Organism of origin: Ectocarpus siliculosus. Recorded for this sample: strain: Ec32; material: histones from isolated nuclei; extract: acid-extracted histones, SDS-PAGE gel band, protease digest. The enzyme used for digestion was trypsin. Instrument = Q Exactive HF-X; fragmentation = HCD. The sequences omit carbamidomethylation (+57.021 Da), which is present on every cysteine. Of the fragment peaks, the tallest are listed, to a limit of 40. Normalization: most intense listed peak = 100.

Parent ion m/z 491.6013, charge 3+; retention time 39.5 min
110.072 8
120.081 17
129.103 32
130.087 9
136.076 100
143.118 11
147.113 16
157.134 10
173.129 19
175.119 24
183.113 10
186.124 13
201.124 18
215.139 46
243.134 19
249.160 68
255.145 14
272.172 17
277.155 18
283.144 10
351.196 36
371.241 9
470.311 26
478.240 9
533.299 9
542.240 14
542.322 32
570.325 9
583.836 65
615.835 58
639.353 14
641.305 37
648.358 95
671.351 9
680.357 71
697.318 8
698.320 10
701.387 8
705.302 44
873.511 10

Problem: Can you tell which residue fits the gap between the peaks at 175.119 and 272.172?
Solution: Peak-to-peak difference 97.053; matches proline (P), residue mass 97.053.

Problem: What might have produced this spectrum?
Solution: IEM[Oxidation]TLRQDVVPR - confident, 99%

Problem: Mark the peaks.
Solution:
648.358 y11-CH4SO^2
680.357 y11^2
583.836 y10-CH4SO^2
615.835 y10^2
215.139 a2
542.322 y9^2
470.311 y4
175.119 y1
243.134 b2
272.172 y2
255.145 y2-NH3
186.124 y3^2
371.241 y3
671.351 y11-H2O^2

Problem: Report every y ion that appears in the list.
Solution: y1, y2, y3, y4, y9, y10 and y11.

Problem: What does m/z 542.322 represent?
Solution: The annotation at m/z 542.322 is y9^2, which stands for the last 9 residues (TLRQDVVPR), charge 2+.

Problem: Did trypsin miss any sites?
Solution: Number missed: 1, directly after R6.